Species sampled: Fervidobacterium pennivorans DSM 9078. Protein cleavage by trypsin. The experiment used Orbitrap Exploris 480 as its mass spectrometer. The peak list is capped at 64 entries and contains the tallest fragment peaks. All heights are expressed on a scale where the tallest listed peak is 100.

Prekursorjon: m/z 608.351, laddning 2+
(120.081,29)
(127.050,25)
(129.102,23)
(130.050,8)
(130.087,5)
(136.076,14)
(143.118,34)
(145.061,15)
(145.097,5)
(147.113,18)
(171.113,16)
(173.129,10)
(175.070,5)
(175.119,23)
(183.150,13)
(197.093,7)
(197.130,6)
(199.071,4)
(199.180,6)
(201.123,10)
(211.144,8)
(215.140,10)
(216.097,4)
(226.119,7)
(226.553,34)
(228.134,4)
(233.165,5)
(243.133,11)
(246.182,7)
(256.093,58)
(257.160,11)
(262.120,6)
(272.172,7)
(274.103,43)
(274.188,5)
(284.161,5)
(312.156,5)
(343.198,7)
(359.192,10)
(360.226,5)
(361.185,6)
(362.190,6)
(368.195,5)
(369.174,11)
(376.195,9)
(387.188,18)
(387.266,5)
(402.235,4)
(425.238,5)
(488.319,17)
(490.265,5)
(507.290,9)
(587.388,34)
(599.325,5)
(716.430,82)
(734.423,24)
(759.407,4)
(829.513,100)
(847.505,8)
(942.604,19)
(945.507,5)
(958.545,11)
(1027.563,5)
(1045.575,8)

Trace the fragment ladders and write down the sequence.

Precursor m/z 608.351 at 2+ works out to 1214.687 Da neutral mass.

The y series is read from the C-terminus and starts from water plus a proton (19.018):
y1 175.119: +156.101 = R
y2 274.188: +99.069 = V
y4 488.319: +214.131 = a gap that may be L/I + T (this step gives no order)
y5 587.388: +99.069 = V
y6 716.430: +129.042 = E
y7 829.513: +113.083 = L/I
y8 942.604: +113.091 = L/I
From the last y ion to the intact peptide (MH+): 273.09 = a gap (residues unknown)

Take a proton (1.007) as the start and read the b series from the N-terminus:
b2 145.061: +144.054 = a gap that may be G + S (this step gives no order)
b3 274.103: +129.042 = E
b4 387.188: +113.085 = L/I

That gives {144.054}ELLEV{214.131}VR; these steps do not settle the rest. Leu and Ile weigh the same, so both are written L.

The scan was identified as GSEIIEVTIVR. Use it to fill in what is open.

GS weighs 144.053, for the gap of 144.054.
TI weighs 214.132, for the gap of 214.131.
Whole peptide: calculated 1214.687 Da, measured 1214.687.

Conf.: confident, 99%
Ion assignments:
- y1 +R, 175.119
- y2 +V, 274.188
- y4 +TI, 488.319
- y5 +V, 587.388
- y6 +E, 716.430
- y7 +I, 829.513
- y8 +I, 942.604
- b2 +GS, 145.061
- b3 +E, 274.103
- b4 +I, 387.188
- y2-NH3, 257.160
- b2-H2O, 127.050
- b3-H2O, 256.093
- b4-H2O, 369.174
- a4, 359.192
- internal VT-CO, 173.129
- internal TI-H2O, 197.130
- internal VT, 201.123
- internal TI, 215.140
- internal EI, 243.133